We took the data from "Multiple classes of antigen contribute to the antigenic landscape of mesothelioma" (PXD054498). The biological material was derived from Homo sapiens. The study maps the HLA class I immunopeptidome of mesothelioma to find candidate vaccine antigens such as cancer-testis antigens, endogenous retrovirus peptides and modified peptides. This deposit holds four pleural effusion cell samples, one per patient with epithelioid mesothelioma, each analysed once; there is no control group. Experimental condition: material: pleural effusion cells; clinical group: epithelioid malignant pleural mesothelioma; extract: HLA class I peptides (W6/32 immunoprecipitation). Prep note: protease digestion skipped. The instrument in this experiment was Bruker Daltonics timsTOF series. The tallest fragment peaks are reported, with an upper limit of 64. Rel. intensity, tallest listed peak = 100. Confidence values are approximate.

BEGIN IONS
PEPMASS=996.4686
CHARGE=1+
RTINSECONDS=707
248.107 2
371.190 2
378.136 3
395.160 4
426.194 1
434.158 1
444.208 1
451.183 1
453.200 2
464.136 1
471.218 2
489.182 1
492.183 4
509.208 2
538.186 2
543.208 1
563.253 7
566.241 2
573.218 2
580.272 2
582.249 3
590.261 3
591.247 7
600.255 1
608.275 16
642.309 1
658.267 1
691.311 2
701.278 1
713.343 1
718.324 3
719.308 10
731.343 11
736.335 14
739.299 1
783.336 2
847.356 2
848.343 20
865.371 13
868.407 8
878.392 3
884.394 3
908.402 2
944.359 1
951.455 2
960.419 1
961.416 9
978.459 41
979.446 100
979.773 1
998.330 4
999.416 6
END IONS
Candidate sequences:
- QHEGGVQEL (0.99)
Explained intensity: 79%; Cleavages seen: 7 of 8; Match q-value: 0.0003; Organism: Homo sapiens; Measured neutral mass: 995.461 Da
Ions assigned:
| m/z | ion |
|---|---|
| 979.446 | precursor-NH3 |
| 978.459 | precursor-H2O |
| 848.343 | b8-NH3 |
| 608.275 | b6 |
| 736.335 | b7 |
| 865.371 | b8 |
| 731.343 | y7 |
| 719.308 | b7-NH3 |
| 868.407 | y8 |
| 591.247 | b6-NH3 |
| 492.183 | b5-NH3 |
| 395.160 | b3 |
| 718.324 | b7-H2O |
| 590.261 | b6-H2O |
| 371.190 | y3-H2O |
| 509.208 | b5 |
| 580.272 | a6 |
| 847.356 | b8-H2O |
| 713.343 | y7-H2O |
| 434.158 | b4-H2O |